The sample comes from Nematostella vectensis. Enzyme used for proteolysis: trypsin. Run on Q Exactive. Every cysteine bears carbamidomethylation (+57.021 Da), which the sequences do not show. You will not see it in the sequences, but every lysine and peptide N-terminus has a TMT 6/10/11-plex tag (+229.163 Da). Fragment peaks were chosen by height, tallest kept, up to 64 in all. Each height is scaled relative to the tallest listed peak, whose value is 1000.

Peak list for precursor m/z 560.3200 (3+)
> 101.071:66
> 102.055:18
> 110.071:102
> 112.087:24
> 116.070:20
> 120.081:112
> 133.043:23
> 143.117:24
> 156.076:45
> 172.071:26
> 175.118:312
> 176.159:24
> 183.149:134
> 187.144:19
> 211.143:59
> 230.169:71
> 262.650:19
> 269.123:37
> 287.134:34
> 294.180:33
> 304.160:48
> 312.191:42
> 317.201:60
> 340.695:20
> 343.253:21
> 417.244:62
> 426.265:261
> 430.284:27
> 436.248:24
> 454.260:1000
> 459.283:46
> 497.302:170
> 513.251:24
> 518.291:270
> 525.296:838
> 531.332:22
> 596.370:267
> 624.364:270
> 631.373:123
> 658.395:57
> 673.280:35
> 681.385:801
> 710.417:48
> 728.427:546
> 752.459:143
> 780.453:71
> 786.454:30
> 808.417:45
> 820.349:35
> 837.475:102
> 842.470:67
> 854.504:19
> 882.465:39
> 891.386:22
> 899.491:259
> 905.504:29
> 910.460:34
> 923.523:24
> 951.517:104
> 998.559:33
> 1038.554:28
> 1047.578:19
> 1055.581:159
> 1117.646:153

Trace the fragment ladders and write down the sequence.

Converting the precursor at m/z 560.3200 (3+) to neutral mass gives 1677.938 Da.

y fragments, read from the C-terminus, starting with one water and one proton (19.018):
y1 175.118: +156.100 = R
y2 304.160: +129.042 = E
y3 417.244: +113.084 = L/I
y4 518.291: +101.047 = T
y5 631.373: +113.082 = L/I
y6 728.427: +97.054 = P
y7 842.470: +114.043 = N
y8 899.491: +57.021 = G
y9 998.559: +99.068 = V
y10 1055.581: +57.022 = G
From: last y ion; to: whole peptide (MH+); difference: 623.36 = a gap of unknown composition

b series, reading in from the N-terminus, initial value a proton (1.007):
b1 317.201: +316.194 = S with the terminal +229.16
b2 454.260: +137.059 = H
b3 525.296: +71.036 = A
b4 624.364: +99.068 = V
b5 681.385: +57.021 = G
b6 780.453: +99.068 = V
b7 837.475: +57.022 = G
b8 951.517: +114.042 = N

Peptide match SHAVGVGNPLTLER; calc. mass 1677.937 Da. The steps do not tell L from I, so the letters chosen there are not shown by the ladders.

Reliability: firm, 99%
Ion assignments: [(102.055, "Imm-E"), (110.071, "Imm-H"), (112.087, "Imm-R-NH3"), (172.071, "int. GN"), (175.118, "y1"), (183.149, "int. PL-CO"), (211.143, "int. PL"), (230.169, "tag ion"), (269.123, "int. GNP"), (287.134, "y2-NH3"), (294.180, "int. PLT-H2O"), (304.160, "y2"), (312.191, "int. PLT"), (317.201, "b1"), (417.244, "y3"), (426.265, "a2"), (436.248, "b2-H2O"), (454.260, "b2"), (497.302, "a3"), (518.291, "y4"), (525.296, "b3"), (596.370, "a4"), (624.364, "b4"), (631.373, "y5"), (681.385, "b5"), (710.417, "y6-H2O"), (728.427, "y6"), (752.459, "a6"), (780.453, "b6"), (837.475, "b7"), (842.470, "y7"), (882.465, "y8-NH3"), (899.491, "y8"), (923.523, "a8"), (951.517, "b8"), (998.559, "y9"), (1038.554, "y10-NH3"), (1055.581, "y10")]